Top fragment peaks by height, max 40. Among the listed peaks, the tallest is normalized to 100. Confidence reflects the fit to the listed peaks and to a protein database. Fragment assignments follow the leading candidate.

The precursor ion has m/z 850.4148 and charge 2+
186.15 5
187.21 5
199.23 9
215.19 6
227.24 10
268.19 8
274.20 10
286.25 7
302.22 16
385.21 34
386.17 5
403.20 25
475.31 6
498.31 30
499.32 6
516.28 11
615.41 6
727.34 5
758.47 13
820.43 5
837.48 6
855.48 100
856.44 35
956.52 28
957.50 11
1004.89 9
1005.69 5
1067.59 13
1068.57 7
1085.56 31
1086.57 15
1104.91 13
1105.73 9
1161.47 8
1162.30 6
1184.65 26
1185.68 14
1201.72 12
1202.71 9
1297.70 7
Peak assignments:
855.48,y8
856.44,y8 iso1
385.21,b3-H2O
1085.56,y10
498.31,b4-H2O
956.52,y9
1184.65,y11
403.20,b3
302.22,b2
1086.57,y10 iso1
1185.68,y11 iso1
1067.59,y10-H2O
758.47,y7
516.28,b4
957.50,y9 iso1
274.20,a2
1297.70,y12
499.32,b4-H2O iso1
615.41,b5
475.31,y4
837.48,y8-H2O
727.34,b6-NH3
Possible peptides:
1) DWTLVETPPGEEQAK, 0.99
Modified residues: none | Molecular formula: C75H114N18O27 | Theoretical neutral mass: 1698.8101 Da | Cleavages seen: 8 of 14 | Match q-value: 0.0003 | Source protein: Myosin-binding protein C, slow-type (MYBPC1, Q00872)

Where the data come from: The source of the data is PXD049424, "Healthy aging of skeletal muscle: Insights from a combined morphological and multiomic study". Sample source (organism): Homo sapiens. The sample: material: skeletal muscle biopsy; clinical group: healthy (no neuromuscular disorder); extract: whole tissue protein lysate, tryptic digest. The proteins had been digested by trypsin. MS2 spectra: HCD, acquired on Orbitrap Fusion Lumos. Low-resolution MS/MS; allow 0.5 m/z on fragment masses.